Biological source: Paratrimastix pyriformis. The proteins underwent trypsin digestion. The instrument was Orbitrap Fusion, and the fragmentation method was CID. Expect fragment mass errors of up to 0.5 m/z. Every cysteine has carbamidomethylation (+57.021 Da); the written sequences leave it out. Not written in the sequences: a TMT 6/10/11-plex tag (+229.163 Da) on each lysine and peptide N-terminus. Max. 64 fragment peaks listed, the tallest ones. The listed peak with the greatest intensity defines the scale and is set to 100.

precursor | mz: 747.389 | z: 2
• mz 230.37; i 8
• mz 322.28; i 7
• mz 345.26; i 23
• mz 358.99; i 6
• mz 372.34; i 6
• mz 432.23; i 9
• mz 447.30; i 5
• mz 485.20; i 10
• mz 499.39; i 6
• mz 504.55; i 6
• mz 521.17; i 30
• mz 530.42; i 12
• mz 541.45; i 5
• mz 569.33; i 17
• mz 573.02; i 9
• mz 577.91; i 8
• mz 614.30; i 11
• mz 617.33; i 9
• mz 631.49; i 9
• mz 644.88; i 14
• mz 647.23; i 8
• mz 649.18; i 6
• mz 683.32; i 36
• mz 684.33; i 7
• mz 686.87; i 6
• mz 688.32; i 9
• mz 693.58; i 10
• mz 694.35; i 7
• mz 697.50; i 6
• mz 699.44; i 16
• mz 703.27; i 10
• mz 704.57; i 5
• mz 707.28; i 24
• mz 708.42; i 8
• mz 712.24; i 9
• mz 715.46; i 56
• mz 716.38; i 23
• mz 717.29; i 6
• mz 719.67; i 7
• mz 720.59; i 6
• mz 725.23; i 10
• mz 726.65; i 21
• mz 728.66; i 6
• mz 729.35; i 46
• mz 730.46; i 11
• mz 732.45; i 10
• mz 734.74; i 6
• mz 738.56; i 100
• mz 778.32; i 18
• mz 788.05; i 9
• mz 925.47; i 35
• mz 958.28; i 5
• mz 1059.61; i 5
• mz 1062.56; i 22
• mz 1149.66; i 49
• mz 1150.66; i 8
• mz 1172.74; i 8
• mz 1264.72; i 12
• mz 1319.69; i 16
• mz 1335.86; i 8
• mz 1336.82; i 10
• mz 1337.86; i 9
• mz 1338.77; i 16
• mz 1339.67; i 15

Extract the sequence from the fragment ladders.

Neutral precursor mass: 1492.763 Da, from m/z 747.389 at charge 2+.

y-ion series, C-terminus onward, starting at 19.018 (water plus a proton):
y2 322.28: +303.26 = a gap, perhaps F + R, or M(+15.99) + R
y ion 707.28: +385.00 = an unread stretch
y ion 778.32: +71.04 = A
y ion 925.47: +147.15 = F
y ion 1062.56: +137.09 = H
y ion 1149.66: +87.10 = S
End of the y ladder to MH+: 344.11 = D with the terminal +229.16

b series read N-terminus first; origin at a proton (1.007):
b1 345.26: +344.25 = D with the terminal +229.16
b2 432.23: +86.97 = S
b3 569.33: +137.10 = H
b4 716.38: +147.05 = F
b ion 1059.61: +343.23 = an unread stretch
b ion 1172.74: +113.13 = L/I
b ion 1319.69: +146.95 = F
Beyond the last b ion, up to the whole peptide (MH+, less water): 156.07 = R

From b 1059.61, y 707.28 and the neutral mass: 272.11 = an unread stretch

Result: DSHFA(272.11 Da)LFR, incomplete where a mass is shown. L stands for leucine or isoleucine, which have the same mass.

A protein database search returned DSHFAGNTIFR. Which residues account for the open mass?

272.11 Da is GNT, whose residues add up to 272.112.
Total: 1492.763 Da calculated, 1492.763 Da from the precursor.

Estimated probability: 99%
Peak annotations: {"y2": 322.28, "b1": 345.26, "b2": 432.23, "b8²⁺": 530.42, "a3": 541.45, "b3": 569.33, "a4": 688.32, "y6": 707.28, "y6 iso1": 708.42, "b4": 716.38, "b4 iso1": 717.29, "prec-H2O²⁺": 738.56, "y7": 778.32, "y8": 925.47, "b8": 1059.61, "y9": 1062.56, "y10": 1149.66, "y10 iso1": 1150.66, "b9": 1172.74, "b10": 1319.69}